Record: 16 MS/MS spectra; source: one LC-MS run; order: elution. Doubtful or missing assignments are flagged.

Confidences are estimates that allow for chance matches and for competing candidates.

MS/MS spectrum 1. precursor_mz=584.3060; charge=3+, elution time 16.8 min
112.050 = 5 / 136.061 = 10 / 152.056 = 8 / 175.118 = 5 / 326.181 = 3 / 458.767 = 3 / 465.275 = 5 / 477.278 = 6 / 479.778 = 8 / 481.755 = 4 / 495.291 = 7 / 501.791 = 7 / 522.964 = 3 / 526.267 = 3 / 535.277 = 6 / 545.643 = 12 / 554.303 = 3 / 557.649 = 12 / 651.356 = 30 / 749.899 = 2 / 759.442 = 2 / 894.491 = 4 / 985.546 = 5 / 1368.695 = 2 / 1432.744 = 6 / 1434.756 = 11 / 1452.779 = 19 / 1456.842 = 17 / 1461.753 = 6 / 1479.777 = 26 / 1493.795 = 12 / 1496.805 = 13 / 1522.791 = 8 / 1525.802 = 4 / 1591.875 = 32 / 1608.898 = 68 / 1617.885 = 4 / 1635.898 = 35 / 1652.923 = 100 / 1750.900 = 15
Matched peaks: [(175.118, "y1"), (326.181, "y7^2+"), (501.791, "b6-H3PO4^2+"), (554.303, "y6"), (651.356, "y7"), (759.442, "b4-H3PO4"), (894.491, "y9"), (1750.900, "parent")]
Suggested sequence: [TMTpro]-RQTS[Phospho]SRPPPAGGR
Probability: 0.55
Competing matches: [TMTpro]-RQT[Phospho]SSRPPPAGGR 0.20; [TMTpro]-RQTSS[Phospho]RPPPAGGR 0.05

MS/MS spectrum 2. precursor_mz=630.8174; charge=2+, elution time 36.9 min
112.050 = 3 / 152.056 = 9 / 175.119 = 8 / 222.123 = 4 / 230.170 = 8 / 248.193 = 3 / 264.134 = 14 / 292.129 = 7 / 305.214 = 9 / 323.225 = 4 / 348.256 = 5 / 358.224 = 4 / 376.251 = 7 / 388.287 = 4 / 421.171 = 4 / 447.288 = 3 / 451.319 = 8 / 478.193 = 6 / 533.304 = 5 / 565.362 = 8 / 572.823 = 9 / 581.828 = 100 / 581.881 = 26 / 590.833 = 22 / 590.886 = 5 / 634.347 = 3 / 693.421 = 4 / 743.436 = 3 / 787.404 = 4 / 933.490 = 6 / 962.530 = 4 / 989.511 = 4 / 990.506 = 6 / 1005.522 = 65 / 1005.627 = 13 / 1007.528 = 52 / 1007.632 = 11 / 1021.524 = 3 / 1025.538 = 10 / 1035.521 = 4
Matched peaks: [(175.119, "y1"), (305.214, "cleaved tag"), (348.256, "a1"), (376.251, "b1"), (447.288, "b2"), (533.304, "y5"), (581.828, "parent-H3PO4^2+"), (743.436, "b6-H3PO4"), (787.404, "y9-H3PO4")]
Suggested sequence: [TMTpro]-AAGGS[Phospho]LSGTR
Probability: 0.75

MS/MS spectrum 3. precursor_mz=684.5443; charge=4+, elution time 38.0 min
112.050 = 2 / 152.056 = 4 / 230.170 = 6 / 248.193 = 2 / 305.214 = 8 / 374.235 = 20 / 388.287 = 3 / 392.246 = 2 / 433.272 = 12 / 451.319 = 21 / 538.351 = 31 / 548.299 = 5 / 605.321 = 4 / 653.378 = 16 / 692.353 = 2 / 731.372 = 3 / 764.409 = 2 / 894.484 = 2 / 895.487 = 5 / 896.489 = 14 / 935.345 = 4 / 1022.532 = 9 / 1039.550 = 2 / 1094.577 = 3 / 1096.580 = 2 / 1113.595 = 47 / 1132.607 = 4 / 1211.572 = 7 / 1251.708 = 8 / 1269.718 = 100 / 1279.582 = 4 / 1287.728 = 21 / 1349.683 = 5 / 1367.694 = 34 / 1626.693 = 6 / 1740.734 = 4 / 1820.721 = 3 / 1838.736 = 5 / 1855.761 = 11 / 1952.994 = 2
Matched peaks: [(305.214, "cleaved tag"), (433.272, "b1"), (451.319, "y1"), (538.351, "y2"), (548.299, "b2"), (605.321, "b3"), (653.378, "y3"), (692.353, "b4"), (764.409, "y4-H2O"), (1626.693, "b12-H3PO4"), (1740.734, "b13-H3PO4"), (1855.761, "b14-H3PO4")]
Suggested sequence: [TMTpro]-QN[Deamidated]GSNDS[Phospho]DRYSDNDEDSK[TMTpro]
Probability: 0.60

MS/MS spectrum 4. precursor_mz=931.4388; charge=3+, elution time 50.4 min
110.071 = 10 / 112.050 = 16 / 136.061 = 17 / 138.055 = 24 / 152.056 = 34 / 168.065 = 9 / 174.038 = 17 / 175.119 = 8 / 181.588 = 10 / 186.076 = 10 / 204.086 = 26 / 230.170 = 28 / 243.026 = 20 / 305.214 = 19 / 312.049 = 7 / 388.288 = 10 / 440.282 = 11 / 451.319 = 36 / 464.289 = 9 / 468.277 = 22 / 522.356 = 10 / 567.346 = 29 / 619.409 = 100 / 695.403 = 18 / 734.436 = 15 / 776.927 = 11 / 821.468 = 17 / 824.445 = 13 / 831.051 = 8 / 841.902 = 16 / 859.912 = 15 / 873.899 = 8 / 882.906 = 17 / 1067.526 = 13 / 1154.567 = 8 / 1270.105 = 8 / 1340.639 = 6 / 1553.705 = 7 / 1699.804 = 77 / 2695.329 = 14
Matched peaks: [(110.071, "imm H"), (305.214, "cleaved tag"), (440.282, "a1"), (451.319, "y1"), (468.277, "b1"), (522.356, "y2"), (567.346, "b2"), (619.409, "y3"), (695.403, "b3"), (734.436, "y4"), (821.468, "y5"), (824.445, "b4"), (1067.526, "b6"), (1154.567, "b7"), (1553.705, "b12-NH3")]
Suggested sequence: [TMTpro]-YVQEQDSGQSGSPS[Phospho]HSDPAK[TMTpro]
Probability: 0.50
Competing matches: [TMTpro]-YVQEQDSGQSGS[Phospho]PSHSDPAK[TMTpro] 0.35; [TMTpro]-YVQEQDSGQS[Phospho]GSPSHSDPAK[TMTpro] 0.15

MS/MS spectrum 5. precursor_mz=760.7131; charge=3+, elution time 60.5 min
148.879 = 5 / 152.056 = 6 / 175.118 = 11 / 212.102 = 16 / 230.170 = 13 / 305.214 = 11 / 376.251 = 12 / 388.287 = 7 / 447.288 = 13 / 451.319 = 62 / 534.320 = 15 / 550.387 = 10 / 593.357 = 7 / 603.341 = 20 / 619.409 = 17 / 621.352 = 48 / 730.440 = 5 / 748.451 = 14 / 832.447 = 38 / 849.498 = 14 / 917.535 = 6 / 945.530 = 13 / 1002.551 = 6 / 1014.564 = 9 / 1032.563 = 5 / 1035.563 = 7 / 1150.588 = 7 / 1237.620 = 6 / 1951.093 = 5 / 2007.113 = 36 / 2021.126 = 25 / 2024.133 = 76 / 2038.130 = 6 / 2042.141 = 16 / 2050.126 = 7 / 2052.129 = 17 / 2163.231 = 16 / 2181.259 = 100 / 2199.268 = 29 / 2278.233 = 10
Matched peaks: [(212.102, "internal PN"), (305.214, "cleaved tag"), (376.251, "b1"), (447.288, "b2"), (451.319, "y1"), (534.320, "b3"), (550.387, "y2"), (593.357, "a4"), (603.341, "b4-H2O"), (619.409, "y3-H3PO4"), (621.352, "b4"), (748.451, "y4-H3PO4"), (832.447, "b6"), (849.498, "y5-H3PO4"), (917.535, "a7"), (945.530, "b7"), (1032.563, "b8"), (1035.563, "y7-H3PO4"), (1150.588, "y8-H3PO4"), (1237.620, "y9-H3PO4")]
Suggested sequence: [TMTpro]-AASSPNLSN[Deamidated]GETES[Phospho]VK[TMTpro]
Probability: 0.90

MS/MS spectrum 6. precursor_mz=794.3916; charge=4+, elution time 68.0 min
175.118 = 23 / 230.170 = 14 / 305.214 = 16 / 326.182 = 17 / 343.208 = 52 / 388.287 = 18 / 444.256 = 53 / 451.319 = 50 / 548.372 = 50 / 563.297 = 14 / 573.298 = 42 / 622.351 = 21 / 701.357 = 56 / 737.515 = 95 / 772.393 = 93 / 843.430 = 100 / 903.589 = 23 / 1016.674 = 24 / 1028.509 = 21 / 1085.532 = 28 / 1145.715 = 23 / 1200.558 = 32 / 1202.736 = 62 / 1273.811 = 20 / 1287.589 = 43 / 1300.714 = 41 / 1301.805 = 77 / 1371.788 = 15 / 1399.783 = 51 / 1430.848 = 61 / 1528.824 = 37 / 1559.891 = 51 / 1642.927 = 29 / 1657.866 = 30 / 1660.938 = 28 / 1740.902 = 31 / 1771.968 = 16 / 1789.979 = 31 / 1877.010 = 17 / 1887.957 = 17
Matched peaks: [(175.118, "y1"), (305.214, "cleaved tag"), (326.182, "y3-NH3"), (343.208, "y3"), (444.256, "y4"), (573.298, "y5"), (622.351, "b5^2+"), (701.357, "y6"), (737.515, "b1"), (772.393, "y7"), (843.430, "y8"), (903.589, "b3-H3PO4"), (1016.674, "b4-H3PO4"), (1028.509, "y10"), (1085.532, "y11"), (1145.715, "b5-H3PO4"), (1200.558, "y12"), (1202.736, "b6-H3PO4"), (1287.589, "y13"), (1300.714, "b6"), (1301.805, "b7-H3PO4"), (1371.788, "a7"), (1399.783, "b7"), (1430.848, "b8-H3PO4"), (1528.824, "b8"), (1559.891, "b9-H3PO4"), (1657.866, "b9"), (1660.938, "b10-H3PO4"), (1740.902, "b10-H2O"), (1789.979, "b11-H3PO4"), (1877.010, "b12-H3PO4"), (1887.957, "b11")]
Suggested sequence: [TMTpro]-K[TMTpro]PS[Phospho]LEGVEETESN[Deamidated]GGQAAQETPAR
Probability: 0.90

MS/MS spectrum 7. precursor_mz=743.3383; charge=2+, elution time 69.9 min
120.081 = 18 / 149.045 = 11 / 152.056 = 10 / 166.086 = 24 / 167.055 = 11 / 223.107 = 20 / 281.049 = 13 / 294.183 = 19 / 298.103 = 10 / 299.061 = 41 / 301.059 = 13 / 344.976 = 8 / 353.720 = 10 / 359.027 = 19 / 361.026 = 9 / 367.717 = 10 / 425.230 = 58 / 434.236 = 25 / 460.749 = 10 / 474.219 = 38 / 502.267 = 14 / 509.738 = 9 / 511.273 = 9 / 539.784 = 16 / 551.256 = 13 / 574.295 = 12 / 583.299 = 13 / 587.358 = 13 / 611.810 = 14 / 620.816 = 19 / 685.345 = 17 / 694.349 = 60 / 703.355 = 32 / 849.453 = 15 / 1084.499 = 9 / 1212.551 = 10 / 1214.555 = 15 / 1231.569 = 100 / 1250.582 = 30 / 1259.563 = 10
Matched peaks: [(120.081, "imm F"), (166.086, "y1"), (223.107, "y2"), (425.230, "b5-H3PO4^2+"), (460.749, "b6-H3PO4^2+"), (474.219, "b5^2+"), (509.738, "b6^2+"), (511.273, "b7-H3PO4^2+"), (539.784, "b8-H3PO4^2+"), (551.256, "b7-H2O^2+"), (583.299, "b9-H3PO4^2+"), (587.358, "b3-H3PO4"), (611.810, "b10-H3PO4^2+"), (694.349, "parent-H3PO4^2+"), (849.453, "b5-H3PO4")]
Suggested sequence: [TMTpro]-RGS[Phospho]FDATGSGF
Probability: 0.70

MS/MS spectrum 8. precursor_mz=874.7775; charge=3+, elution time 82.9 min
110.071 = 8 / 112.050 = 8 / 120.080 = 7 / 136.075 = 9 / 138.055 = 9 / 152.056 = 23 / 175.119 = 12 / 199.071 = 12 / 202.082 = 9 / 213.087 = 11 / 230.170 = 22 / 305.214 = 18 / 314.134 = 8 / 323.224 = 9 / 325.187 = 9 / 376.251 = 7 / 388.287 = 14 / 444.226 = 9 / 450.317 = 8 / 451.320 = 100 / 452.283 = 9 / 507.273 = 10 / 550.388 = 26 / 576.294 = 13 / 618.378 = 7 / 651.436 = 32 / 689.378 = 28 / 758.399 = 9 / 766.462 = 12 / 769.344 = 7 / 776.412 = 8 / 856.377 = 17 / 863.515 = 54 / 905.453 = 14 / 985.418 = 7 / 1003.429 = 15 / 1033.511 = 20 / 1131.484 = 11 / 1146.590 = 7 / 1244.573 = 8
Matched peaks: [(202.082, "internal NS"), (213.087, "internal PD"), (305.214, "cleaved tag"), (314.134, "internal PDT"), (451.320, "y1"), (507.273, "b2"), (550.388, "y2"), (576.294, "b3-H2O"), (651.436, "y3"), (689.378, "b4-H2O"), (766.462, "y4"), (776.412, "b5-H2O"), (863.515, "y5"), (905.453, "b6-H2O"), (1033.511, "b7-H2O"), (1146.590, "b8-H2O")]
Suggested sequence: [TMTpro]-SN[Deamidated]SLSEQLT[Phospho]VNSNPDTVK[TMTpro]
Probability: 0.75

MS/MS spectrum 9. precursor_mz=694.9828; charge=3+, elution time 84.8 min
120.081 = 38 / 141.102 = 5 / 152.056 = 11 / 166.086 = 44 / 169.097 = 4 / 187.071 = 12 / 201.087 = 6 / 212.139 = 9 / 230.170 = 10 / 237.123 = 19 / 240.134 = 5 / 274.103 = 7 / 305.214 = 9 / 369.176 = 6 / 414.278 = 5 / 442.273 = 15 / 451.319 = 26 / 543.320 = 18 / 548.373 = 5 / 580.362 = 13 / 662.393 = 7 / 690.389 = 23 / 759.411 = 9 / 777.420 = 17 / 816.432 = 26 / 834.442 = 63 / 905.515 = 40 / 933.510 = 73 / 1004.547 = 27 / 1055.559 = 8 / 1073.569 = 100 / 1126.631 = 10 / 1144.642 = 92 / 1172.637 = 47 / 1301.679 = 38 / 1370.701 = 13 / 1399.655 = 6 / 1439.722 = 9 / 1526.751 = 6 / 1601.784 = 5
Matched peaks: [(120.081, "imm F"), (166.086, "y1"), (187.071, "internal GE"), (201.087, "internal EA"), (237.123, "y2"), (274.103, "internal SGE"), (305.214, "cleaved tag"), (414.278, "a1"), (442.273, "b1"), (543.320, "b2"), (662.393, "a3"), (690.389, "b3"), (759.411, "b4-H2O"), (777.420, "b4"), (816.432, "b5-H2O"), (834.442, "b5"), (905.515, "a6"), (933.510, "b6"), (1004.547, "b7"), (1073.569, "b8-H3PO4"), (1172.637, "b9-H3PO4"), (1301.679, "b10-H3PO4"), (1399.655, "b10")]
Suggested sequence: [TMTpro]-HTFSGVAS[Phospho]VESSSGEAF
Probability: 0.85
Competing matches: [TMTpro]-HTFSGVASVESS[Phospho]SGEAF 0.05
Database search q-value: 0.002

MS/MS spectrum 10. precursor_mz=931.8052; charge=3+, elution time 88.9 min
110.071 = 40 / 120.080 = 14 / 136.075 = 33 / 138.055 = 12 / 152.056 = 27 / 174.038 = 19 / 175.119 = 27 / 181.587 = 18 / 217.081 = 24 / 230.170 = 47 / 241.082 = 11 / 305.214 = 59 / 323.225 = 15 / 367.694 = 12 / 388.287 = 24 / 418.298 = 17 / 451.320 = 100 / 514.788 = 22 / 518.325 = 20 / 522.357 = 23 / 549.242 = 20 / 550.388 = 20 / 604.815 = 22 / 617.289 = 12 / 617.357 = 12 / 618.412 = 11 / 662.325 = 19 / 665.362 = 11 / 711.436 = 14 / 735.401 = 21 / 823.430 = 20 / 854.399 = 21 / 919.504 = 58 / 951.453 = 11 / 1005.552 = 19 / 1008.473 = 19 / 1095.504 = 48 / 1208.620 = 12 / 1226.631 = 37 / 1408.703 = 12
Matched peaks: [(110.071, "imm H"), (136.075, "imm Y"), (305.214, "cleaved tag"), (418.298, "b1"), (618.412, "b3"), (711.436, "y3"), (735.401, "y11^2+"), (919.504, "b6"), (1226.631, "b9-H3PO4")]
Suggested sequence: [TMTpro]-LSLEGDHS[Phospho]TPPSAYGSVK[TMTpro]PY
Probability: 0.35
Competing matches: [TMTpro]-LSLEGDHST[Phospho]PPSAYGSVK[TMTpro]PY 0.25; [TMTpro]-LSLEGDHSTPPSAYGSVK[TMTpro]PY[Phospho] 0.10

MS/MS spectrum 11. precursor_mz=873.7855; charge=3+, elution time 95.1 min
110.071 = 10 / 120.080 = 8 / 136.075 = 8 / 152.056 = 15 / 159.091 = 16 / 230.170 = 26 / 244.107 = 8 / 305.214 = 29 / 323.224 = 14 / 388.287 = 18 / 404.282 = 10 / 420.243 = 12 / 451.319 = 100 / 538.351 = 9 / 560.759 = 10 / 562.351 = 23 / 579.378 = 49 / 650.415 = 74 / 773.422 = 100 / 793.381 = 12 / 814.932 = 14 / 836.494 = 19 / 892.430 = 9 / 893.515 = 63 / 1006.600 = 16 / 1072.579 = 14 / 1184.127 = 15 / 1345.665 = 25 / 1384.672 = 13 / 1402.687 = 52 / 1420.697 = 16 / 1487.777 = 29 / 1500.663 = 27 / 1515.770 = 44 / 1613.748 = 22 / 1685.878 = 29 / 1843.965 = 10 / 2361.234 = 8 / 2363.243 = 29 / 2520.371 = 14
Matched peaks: [(159.091, "imm W"), (244.107, "internal GW"), (305.214, "cleaved tag"), (420.243, "b1"), (451.319, "y1"), (562.351, "y2-NH3"), (579.378, "y2"), (650.415, "y3"), (773.422, "b4-H2O"), (836.494, "y4"), (892.430, "b14^2+"), (893.515, "y5"), (1006.600, "y6"), (1500.663, "b11"), (1613.748, "b12")]
Suggested sequence: [TMTpro]-DRQSPSTC[Trioxidation]SEGLLGWAQK[TMTpro]
Probability: 0.35

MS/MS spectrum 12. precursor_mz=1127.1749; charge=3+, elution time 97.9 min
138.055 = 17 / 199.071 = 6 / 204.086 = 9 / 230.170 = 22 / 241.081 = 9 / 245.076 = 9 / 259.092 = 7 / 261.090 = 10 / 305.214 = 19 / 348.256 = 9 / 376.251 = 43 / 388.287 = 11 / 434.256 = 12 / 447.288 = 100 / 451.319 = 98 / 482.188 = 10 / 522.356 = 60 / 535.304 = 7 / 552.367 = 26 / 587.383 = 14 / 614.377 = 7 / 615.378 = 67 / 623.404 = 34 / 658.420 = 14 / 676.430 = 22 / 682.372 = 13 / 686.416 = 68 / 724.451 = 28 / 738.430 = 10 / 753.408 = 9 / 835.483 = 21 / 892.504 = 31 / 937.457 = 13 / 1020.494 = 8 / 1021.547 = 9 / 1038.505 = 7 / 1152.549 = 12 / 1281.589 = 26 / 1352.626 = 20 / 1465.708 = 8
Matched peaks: [(305.214, "cleaved tag"), (434.256, "b1"), (451.319, "y1"), (535.304, "b2"), (552.367, "y2"), (682.372, "b3"), (738.430, "y4"), (753.408, "b4"), (835.483, "y5"), (892.504, "y6"), (937.457, "b6-H3PO4"), (1021.547, "y7"), (1038.505, "b7-H3PO4"), (1152.549, "b8-H3PO4"), (1281.589, "b9-H3PO4"), (1352.626, "b10-H3PO4"), (1465.708, "b11-H3PO4")]
Suggested sequence: [TMTpro]-ETFAS[Phospho]DTNEALAS[Phospho]LDEAQEGPGETK[TMTpro] as its M+1 isotope
Probability: 0.85
Competing matches: [TMTpro]-ETFASDT[Phospho]NEALAS[Phospho]LDEAQEGPGETK[TMTpro] as its M+1 isotope 0.10
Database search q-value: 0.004

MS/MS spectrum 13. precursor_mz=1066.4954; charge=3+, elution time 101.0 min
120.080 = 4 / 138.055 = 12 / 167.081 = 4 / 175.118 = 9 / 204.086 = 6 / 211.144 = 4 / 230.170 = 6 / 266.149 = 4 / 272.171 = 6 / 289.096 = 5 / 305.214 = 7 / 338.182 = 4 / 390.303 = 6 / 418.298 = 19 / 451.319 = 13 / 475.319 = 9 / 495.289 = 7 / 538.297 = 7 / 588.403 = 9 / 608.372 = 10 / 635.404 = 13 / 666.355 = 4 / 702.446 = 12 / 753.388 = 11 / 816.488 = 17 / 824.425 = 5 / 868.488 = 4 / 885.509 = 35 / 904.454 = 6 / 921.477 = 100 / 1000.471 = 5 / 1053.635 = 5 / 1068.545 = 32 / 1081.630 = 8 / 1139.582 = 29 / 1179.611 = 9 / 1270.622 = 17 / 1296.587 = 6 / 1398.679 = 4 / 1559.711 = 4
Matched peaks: [(120.080, "imm F"), (175.118, "y1"), (289.096, "internal C[Carbamidomethyl]Q"), (305.214, "cleaved tag"), (338.182, "y2"), (390.303, "a1"), (418.298, "b1"), (475.319, "b2"), (538.297, "y4"), (588.403, "b3"), (666.355, "y5"), (702.446, "b4"), (753.388, "y6"), (816.488, "b5"), (824.425, "y7"), (885.509, "b6-H3PO4"), (904.454, "y8-NH3"), (921.477, "y8"), (1068.545, "y9"), (1081.630, "b8-H3PO4"), (1139.582, "y10"), (1179.611, "b8"), (1270.622, "y11"), (1398.679, "y12")]
Suggested sequence: [TMTpro]-IGLNNS[Phospho]PVNGNSSC[Carbamidomethyl]QMAFPASQSLYR as its M+1 isotope
Probability: 0.70
Competing matches: [TMTpro]-IGLNNSPVN[Deamidated]GNS[Phospho]SC[Carbamidomethyl]QMAFPASQSLYR 0.15

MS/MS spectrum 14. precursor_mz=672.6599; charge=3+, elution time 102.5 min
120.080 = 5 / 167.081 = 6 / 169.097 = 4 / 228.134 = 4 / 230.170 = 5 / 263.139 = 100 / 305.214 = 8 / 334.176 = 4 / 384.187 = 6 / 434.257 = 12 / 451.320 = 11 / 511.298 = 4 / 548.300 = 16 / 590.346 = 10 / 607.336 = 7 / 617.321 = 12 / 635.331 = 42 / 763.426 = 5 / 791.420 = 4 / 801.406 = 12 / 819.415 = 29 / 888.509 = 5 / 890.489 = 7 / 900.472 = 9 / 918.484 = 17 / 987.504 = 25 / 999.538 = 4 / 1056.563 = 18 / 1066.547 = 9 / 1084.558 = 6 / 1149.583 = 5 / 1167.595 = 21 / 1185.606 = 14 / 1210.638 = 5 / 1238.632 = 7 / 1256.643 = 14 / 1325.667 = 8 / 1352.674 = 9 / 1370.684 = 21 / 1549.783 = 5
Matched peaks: [(120.080, "imm F"), (169.097, "internal AP"), (228.134, "internal NI"), (263.139, "y2"), (305.214, "cleaved tag"), (334.176, "y3"), (384.187, "internal PTAN"), (434.257, "b1"), (548.300, "b2"), (607.336, "a3"), (617.321, "b3-H2O"), (635.331, "b3"), (791.420, "a5"), (801.406, "b5-H2O"), (819.415, "b5"), (890.489, "a6"), (900.472, "b6-H2O"), (918.484, "b6"), (987.504, "b7-H3PO4"), (1084.558, "b8-H3PO4"), (1185.606, "b9-H3PO4"), (1256.643, "b10-H3PO4"), (1370.684, "b11-H3PO4")]
Suggested sequence: [TMTpro]-ENSPSVS[Phospho]PTANITAPF
Probability: 0.55
Competing matches: [TMTpro]-ENSPSVSPTANIT[Phospho]APF 0.45

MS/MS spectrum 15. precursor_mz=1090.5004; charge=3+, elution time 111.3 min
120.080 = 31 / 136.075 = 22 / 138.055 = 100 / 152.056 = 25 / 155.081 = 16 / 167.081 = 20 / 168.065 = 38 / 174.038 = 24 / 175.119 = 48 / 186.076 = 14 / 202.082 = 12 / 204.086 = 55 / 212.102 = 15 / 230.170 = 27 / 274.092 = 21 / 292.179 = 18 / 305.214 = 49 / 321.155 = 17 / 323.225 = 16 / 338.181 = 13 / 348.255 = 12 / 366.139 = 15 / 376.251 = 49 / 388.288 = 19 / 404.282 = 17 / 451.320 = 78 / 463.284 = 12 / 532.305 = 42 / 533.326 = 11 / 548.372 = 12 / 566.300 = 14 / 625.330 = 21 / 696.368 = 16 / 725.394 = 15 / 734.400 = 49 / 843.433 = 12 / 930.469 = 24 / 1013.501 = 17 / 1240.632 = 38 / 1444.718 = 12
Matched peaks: [(120.080, "imm F"), (136.075, "imm Y"), (175.119, "y1"), (305.214, "cleaved tag"), (321.155, "y2-NH3"), (338.181, "y2"), (348.255, "a1"), (376.251, "b1"), (463.284, "b2"), (532.305, "b3-H3PO4"), (625.330, "y5"), (696.368, "y6"), (843.433, "y7"), (930.469, "y8"), (1013.501, "y9-CH4SO"), (1240.632, "y12-CH4SO"), (1444.718, "y14-CH4SO")]
Suggested sequence: [TMTpro]-ASS[Phospho]PNSTVSNNSTEGFGGIM[Oxidation]SFASSLYR as its M+1 isotope
Probability: 0.75
Competing matches: [TMTpro]-ASSPNS[Phospho]TVSNNSTEGFGGIM[Oxidation]SFASSLYR as its M+1 isotope 0.10

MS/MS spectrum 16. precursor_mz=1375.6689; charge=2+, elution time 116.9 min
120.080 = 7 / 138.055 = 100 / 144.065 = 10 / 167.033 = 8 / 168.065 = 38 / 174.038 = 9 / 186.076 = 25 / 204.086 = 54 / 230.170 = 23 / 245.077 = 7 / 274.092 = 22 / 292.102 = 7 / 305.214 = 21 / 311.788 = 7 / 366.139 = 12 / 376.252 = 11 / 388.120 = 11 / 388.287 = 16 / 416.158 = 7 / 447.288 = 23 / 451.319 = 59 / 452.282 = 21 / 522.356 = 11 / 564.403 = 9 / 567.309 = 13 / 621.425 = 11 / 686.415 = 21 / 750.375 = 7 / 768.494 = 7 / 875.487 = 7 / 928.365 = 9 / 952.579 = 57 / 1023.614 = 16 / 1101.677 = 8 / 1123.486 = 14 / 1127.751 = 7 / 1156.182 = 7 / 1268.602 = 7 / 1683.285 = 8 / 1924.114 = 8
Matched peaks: [(120.080, "imm F"), (305.214, "cleaved tag"), (451.319, "y1"), (452.282, "b1"), (564.403, "y2"), (567.309, "b2"), (621.425, "y3"), (750.375, "b4-H3PO4"), (768.494, "y4"), (952.579, "y6"), (1023.614, "y7"), (1123.486, "b7-H3PO4")]
Suggested sequence: [TMTpro]-FDS[Phospho]NEEDTASVFAPSFGLK[TMTpro] as its M+1 isotope
Probability: 0.98
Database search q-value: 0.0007

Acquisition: Biological source: Mus musculus. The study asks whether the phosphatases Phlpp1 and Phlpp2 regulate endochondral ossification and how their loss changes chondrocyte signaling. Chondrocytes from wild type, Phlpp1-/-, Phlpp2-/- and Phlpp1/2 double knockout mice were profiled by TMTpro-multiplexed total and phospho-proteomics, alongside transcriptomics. Sample details: material: chondrocytes; extract: phosphopeptide enriched (Fe-NTA); fraction: 02. The peptides come from proteins digested with trypsin. Mass spectrometer used: Orbitrap Fusion Lumos.